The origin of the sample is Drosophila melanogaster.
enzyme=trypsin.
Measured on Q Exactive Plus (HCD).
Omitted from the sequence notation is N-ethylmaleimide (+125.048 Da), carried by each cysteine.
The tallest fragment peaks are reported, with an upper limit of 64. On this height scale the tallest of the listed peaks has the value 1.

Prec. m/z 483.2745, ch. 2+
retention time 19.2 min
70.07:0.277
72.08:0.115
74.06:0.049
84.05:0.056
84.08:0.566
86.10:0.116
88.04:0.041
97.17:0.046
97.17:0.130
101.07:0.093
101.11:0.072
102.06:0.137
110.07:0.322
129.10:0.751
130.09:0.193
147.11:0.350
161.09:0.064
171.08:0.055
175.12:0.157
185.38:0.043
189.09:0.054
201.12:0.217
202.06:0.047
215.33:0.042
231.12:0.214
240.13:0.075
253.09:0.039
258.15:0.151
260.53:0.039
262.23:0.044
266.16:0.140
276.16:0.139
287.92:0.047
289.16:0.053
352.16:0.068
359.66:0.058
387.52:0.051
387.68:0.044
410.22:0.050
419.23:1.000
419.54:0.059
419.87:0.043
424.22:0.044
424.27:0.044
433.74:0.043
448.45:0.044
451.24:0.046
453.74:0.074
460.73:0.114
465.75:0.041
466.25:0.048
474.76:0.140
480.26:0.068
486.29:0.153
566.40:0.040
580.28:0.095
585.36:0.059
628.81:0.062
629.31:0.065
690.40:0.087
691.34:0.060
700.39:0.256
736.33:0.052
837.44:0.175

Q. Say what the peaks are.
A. 147.11 [y1]; 276.16 [y2]; 486.29 [y4]; 585.36 [y5]; 700.39 [y6]; 837.44 [y7]; 419.23 [y7(2+)]; 266.16 [b2]; 480.26 [b4]; 289.16 [b5(2+)]; 690.40 [b6]; 410.22 [b7(2+)]; 129.10 [y1-H2O]; 130.09 [y1-NH3]; 258.15 [y2-H2O]; 101.11 [a1]; 474.76 [precursor-NH3(2+)]; 253.09 [int HD]; 352.16 [int HDV]; 70.07 [immonium P]; 72.08 [immonium V]; 84.05 [immonium E-H2O]; 84.08 [immonium K-NH3]; 86.10 [immonium L/I]; 88.04 [immonium D]; 102.06 [immonium E]; 110.07 [immonium H]

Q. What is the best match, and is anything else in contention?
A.
1. KHDVPIEK (99%)

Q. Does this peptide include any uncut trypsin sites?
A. 1, after K1.

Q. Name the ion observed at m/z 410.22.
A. The signal at m/z 410.22 corresponds to b7(2+), namely the first 7 residues (KHDVPIE), charge 2+.

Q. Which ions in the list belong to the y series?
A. y1, y2, y4, y5, y6 and y7.